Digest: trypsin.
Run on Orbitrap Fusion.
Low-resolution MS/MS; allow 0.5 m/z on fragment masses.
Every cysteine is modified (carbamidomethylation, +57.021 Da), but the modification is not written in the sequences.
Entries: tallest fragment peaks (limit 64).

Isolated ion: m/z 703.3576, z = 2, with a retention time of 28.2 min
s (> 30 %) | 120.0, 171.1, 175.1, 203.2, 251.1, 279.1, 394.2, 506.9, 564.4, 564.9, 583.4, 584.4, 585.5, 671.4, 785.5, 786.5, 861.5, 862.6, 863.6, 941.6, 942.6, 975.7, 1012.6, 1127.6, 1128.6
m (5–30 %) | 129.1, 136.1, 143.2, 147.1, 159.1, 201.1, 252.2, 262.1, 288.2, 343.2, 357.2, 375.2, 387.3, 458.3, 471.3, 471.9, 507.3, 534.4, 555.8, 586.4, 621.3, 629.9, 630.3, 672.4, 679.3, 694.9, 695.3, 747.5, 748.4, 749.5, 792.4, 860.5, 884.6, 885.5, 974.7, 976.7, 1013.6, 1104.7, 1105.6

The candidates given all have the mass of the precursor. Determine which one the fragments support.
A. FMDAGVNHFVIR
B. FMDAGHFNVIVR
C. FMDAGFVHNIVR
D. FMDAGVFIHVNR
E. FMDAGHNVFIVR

A
For the b and y ions, the match counts are 17 for A, 13 for B, 12 for C, 13 for D and 14 for E.

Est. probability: 99%
Explained peaks: 175.1 -> y1+ +R; 288.2 -> y2+ +I; 387.3 -> y3+ +V; 534.4 -> y4+ +F; 671.4 -> y5+ +H; 785.5 -> y6+ +N; 884.6 -> y7+ +V; 941.6 -> y8+ +G; 471.3 -> y8++; 1012.6 -> y9+ +A; 506.9 -> y9++; 1127.6 -> y10+ +D; 564.4 -> y10++; 629.9 -> y11++ +M; 279.1 -> b2+ +FM; 394.2 -> b3+ +D; 621.3 -> b6+ +AGV; 251.1 -> a2+; 672.4 -> y5+ isotope; 786.5 -> y6+ isotope; 885.5 -> y7+ isotope; 942.6 -> y8+ isotope; 1013.6 -> y9+ isotope; 1128.6 -> y10+ isotope